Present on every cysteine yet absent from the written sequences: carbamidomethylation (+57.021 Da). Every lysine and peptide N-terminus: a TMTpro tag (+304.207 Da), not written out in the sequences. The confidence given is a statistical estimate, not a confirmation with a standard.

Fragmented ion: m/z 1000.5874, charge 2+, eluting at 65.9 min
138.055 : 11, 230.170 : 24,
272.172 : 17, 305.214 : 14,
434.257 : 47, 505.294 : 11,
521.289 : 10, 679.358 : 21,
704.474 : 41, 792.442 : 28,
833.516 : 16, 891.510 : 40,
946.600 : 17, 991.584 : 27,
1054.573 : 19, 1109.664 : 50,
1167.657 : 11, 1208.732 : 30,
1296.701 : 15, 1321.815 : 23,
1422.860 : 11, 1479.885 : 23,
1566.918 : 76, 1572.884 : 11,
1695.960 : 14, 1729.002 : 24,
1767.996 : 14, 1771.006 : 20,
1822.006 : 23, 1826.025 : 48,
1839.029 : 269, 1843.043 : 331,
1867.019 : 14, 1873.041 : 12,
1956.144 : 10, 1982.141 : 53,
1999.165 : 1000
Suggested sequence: ESGTLVYIEKPR
Estimated confidence: 99%
PTMs: only the fixed ones | Chemical formula: C78[13C]14H152N18[15N]4O26 | Precursor error: +0.2 ppm | Intensity explained: 23% | Backbone bonds with an ion: 10 of 11 | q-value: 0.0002 | Observed mass: 1999.160 Da
Explained peaks: y11 1566.92 | y6 1109.66 | b1 434.26 | y3 704.47 | b6 891.51 | y7 1208.73 | b5 792.44 | p-H2O++ 991.58 | b10 1729.00 | y8 1321.82 | y10 1479.89 | b4 679.36 | b7 1054.57 | y5 946.60 | y2 272.17 | y4 833.52 | b9 1296.70 | tag ion 305.21 | b8 1167.66 | y9 1422.86 | b2 521.29

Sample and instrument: The sample under study is from Rattus norvegicus. The sample: material: hippocampus; time: young adult (8 weeks old at start); tmt mix: ethanol gavage and water gavage rats; fraction: 5. Cleaved with trypsin. Spectrometer: Q Exactive HF.